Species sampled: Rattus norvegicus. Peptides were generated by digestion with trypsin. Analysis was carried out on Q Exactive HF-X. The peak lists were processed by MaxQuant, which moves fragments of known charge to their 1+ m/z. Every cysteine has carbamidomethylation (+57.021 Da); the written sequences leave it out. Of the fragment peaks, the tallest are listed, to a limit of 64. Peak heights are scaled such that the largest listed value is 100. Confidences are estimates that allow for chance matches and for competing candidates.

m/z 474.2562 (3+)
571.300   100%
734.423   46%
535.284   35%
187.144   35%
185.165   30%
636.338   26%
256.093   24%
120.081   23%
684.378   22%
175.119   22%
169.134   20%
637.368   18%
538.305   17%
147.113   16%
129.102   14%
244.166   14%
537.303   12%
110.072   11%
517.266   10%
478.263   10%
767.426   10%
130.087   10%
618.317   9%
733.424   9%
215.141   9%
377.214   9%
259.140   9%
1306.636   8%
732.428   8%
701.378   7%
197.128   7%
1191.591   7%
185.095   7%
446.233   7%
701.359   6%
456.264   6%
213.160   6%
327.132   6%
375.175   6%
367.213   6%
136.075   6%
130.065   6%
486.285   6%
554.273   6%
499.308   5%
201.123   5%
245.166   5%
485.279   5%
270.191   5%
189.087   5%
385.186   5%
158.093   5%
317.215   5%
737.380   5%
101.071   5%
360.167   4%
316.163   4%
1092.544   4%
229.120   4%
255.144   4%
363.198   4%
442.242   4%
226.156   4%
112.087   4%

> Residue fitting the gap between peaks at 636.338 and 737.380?
The match is threonine (T): gap 101.042, residue mass 101.048.

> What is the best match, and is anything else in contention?
RLWDLTTGTTTR 99%

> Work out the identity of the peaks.
112.087: imm. R-NH3; 158.093: y1-NH3; 175.119: y1; 259.140: y2-NH3; 270.191: b2; 377.214: y3; 478.263: y4; 517.266: y5-H2O; 535.284: y5; 554.273: b4-NH3; 571.300: b4; 618.317: y6-H2O; 636.338: y6; 684.378: b5; 737.380: y7; 767.426: b6-H2O

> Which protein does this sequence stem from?
Small ribosomal subunit protein RACK1 (Rack1, P63245), residues 88 to 99.

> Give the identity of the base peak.
mz=571.300; ion=b4; description=the first 4 residues (RLWD), charge 1+